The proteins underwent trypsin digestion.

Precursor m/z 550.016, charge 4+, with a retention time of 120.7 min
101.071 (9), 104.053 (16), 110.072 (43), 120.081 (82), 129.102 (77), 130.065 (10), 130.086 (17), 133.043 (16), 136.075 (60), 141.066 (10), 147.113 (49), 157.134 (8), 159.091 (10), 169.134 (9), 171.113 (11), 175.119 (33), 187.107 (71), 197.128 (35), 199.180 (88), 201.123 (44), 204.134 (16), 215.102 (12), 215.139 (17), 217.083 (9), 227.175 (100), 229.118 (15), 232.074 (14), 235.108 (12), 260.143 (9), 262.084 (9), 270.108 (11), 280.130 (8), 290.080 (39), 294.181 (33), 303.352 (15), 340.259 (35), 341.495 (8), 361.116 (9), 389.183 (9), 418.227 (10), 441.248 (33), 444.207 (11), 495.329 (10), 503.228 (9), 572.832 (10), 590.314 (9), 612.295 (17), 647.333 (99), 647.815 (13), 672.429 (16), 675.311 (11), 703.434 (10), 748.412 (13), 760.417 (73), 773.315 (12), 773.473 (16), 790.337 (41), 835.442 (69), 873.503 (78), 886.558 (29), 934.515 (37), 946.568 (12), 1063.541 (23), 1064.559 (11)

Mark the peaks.
mz,ion
104.05,Imm-M
110.07,Imm-H
120.08,Imm-F
129.10,y1-H2O
130.09,y1-NH3
133.04,Imm-C(cam)
147.11,y1
260.14,b2
294.18,y2
361.12,int AC(+57.02)E
389.18,b3
418.23,y7^2+
441.25,y3
612.30,y10^2+
647.82,y11^2+
675.31,b6
748.41,y6
773.32,b7-NH3
790.34,b7
835.44,y7
934.52,y8

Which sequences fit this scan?
MKETNADLAC(+57.02)EVSGHIFFK
Estimated probability: 99%
Also possible: -

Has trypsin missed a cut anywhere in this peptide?
Count: 1. Location: after K2.